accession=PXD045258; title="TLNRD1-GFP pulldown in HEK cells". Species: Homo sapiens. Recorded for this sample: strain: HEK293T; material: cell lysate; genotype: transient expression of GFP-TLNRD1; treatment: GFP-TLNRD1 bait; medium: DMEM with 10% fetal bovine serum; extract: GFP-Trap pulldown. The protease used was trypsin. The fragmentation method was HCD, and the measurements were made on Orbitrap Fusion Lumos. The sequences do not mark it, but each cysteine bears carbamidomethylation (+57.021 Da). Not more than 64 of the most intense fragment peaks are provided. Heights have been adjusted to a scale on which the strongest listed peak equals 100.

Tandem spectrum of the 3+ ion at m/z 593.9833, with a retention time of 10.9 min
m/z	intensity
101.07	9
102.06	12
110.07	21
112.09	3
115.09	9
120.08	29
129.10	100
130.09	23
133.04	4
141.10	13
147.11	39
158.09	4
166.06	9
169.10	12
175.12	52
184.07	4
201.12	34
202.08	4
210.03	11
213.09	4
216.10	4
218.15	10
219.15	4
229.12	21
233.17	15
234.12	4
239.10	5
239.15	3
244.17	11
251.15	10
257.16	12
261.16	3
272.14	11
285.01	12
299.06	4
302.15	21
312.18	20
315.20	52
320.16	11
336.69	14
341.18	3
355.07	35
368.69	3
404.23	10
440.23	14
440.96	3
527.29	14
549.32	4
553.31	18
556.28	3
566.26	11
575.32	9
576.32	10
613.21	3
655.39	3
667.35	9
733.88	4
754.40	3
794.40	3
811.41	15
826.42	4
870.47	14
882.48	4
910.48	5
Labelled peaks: 129.10: y1-H2O | 315.20: y3 | 147.11: y1 | 201.12: y2-NH3 | 130.09: y1-NH3 | 553.31: b5 | 811.41: b8 | 870.47: y8 | 440.23: b4 | 527.29: y5 | 272.14: b2 | 218.15: y2 | 101.07: immonium Q | 667.35: b6 | 910.48: b9 | 882.48: a9 | 341.18: int(KPD) | 112.09: immonium R-NH3 | 368.69: b7-H2O 2+
Likeliest peptide: RDPALNSGVSQKPDPAK [confident]
Modifications: none; Calculated monoisotopic mass: 1778.9275 Da; Error: +0.3 ppm; Bond coverage: 10 of 16; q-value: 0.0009; Protein's organism: Homo sapiens